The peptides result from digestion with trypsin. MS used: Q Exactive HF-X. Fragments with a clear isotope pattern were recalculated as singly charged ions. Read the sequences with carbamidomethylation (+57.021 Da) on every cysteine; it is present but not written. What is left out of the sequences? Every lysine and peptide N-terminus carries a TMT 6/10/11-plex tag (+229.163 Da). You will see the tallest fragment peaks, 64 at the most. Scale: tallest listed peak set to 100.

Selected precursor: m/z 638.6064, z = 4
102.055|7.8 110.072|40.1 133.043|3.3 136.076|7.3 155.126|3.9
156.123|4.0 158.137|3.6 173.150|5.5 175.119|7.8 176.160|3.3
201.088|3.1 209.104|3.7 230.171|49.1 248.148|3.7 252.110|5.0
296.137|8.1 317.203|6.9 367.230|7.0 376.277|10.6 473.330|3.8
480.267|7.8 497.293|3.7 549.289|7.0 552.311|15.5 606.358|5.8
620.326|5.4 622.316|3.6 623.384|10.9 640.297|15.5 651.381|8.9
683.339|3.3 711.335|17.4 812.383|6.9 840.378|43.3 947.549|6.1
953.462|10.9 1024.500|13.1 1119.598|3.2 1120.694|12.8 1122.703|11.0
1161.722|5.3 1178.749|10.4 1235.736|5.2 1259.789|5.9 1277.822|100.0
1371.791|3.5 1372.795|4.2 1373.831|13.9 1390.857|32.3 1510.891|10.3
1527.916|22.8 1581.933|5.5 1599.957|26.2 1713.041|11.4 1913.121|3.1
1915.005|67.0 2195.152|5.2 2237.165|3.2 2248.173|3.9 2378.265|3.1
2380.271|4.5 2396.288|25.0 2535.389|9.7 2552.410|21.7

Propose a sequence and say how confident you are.
SYCAEIAHNVSSKNRK 0.99

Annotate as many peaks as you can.
102.055,immonium E
110.072,immonium H
133.043,immonium C(cam)
136.076,immonium Y
230.171,intact tag
317.203,b1
376.277,y1
480.267,b2
640.297,b3
683.339,a4
711.335,b4
812.383,a5
840.378,b5
947.549,y13-H2O 2+
953.462,b6
1024.500,b7
1259.789,y7-NH3
1373.831,y8-NH3
1390.857,y8
1510.891,y9-NH3
1527.916,y9
1581.933,y10-NH3

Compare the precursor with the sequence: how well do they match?
The error is +0.8 ppm relative to the theoretical m/z of 638.6059.

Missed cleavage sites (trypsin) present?
2 found, after K13 and R15.